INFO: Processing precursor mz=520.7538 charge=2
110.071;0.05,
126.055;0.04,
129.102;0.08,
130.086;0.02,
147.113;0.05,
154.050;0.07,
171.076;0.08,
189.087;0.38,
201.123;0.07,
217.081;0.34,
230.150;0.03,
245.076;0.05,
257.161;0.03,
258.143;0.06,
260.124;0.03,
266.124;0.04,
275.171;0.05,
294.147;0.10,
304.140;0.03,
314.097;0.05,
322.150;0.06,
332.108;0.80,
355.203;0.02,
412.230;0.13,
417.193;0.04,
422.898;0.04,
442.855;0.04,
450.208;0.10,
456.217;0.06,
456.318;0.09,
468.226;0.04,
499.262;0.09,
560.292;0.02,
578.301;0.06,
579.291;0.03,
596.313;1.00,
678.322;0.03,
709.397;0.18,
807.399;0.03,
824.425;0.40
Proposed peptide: SEDLPSHQK
Chance of being right: 99%
Modified residues: none
Molecular formula: C43H69N13O17
Precursor mass error: -0.4 ppm
Share of listed intensity explained: 84%
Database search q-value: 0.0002
Observed mass: 1039.493 Da
Labelled peaks: 596.313 y(5), 332.108 b(3), 824.425 y(7), 189.087 a(2), 217.081 b(2), 709.397 y(6), 412.230 y(3), 450.208 internal PSHQ, 499.262 y(4), 129.102 y(1)-H2O, 578.301 y(5)-H2O, 258.143 y(2)-NH3, 322.150 internal PSH, 110.071 imm. H, 275.171 y(2), 314.097 b(3)-H2O, 245.076 internal ED, 147.113 y(1), 266.124 internal HQ, 257.161 y(2)-H2O, 807.399 y(7)-NH3, 579.291 y(5)-NH3, 304.140 internal PSH-H2O, 130.086 y(1)-NH3, 355.203 y(6)^2

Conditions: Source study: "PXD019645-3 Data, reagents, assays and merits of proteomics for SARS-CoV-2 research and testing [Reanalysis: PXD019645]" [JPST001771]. Recorded for this sample: material: cells. Cleavage enzyme: trypsin. Instrument of acquisition: Orbitrap Fusion Lumos.